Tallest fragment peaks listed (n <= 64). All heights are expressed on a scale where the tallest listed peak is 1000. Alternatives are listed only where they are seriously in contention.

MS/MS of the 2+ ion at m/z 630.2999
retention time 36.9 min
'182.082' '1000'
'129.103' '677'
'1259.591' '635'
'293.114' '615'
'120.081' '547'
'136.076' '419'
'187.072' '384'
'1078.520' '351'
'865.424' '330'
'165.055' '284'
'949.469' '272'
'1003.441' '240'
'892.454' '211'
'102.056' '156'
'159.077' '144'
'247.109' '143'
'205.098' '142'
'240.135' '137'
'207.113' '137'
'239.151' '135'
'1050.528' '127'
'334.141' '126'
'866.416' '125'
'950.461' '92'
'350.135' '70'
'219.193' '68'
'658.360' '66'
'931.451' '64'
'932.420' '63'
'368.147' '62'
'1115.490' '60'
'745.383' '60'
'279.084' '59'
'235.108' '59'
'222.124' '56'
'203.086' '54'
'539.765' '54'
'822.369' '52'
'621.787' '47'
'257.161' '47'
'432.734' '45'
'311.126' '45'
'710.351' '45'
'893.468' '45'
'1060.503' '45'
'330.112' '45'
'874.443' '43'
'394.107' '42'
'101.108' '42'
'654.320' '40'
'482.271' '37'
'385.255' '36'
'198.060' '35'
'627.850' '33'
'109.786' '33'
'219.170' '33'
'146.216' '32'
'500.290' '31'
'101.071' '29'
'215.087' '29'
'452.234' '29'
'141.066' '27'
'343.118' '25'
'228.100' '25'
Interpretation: KQKDGTSFGEY - 0.99
Precursor error: +1.8 ppm | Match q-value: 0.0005 | Source protein: Kinesin light chain 1 (KLC1, Q07866) | Position in protein: 439-449 | Taxon: Homo sapiens | Precursor neutral mass: 1258.585 Da
Assigned peaks: imm Q (101.071), a1 (101.108), imm E (102.056), imm F (120.081), imm Y (136.076), internal GT-H2O (141.066), internal GT (159.077), y1 (182.082), internal GE (187.072), internal FG (205.098), internal SF-CO (207.113), internal SF (235.108), b2-H2O (239.151), b2-NH3 (240.135), b2 (257.161), y2-H2O (293.114), y2 (311.126), internal FGE (334.141), y3-H2O (350.135), y3 (368.147), b3 (385.255), b4-H2O (482.271), b4 (500.290), b10++ (539.765), parent-NH3++ (621.787), b6 (658.360), b7 (745.383), b8-H2O (874.443), b8 (892.454), b9 (949.469), y9 (1003.441), a10 (1050.528), b10-H2O (1060.503), b10 (1078.520), parent (1259.591)

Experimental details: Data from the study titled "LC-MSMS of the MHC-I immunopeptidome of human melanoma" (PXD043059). The sample derives from Homo sapiens. Experimental condition: extract: MHC class I immunoprecipitated peptides. Keep in mind that nobody digested this sample with a protease before measuring it. Acquisition instrument: orbitrap.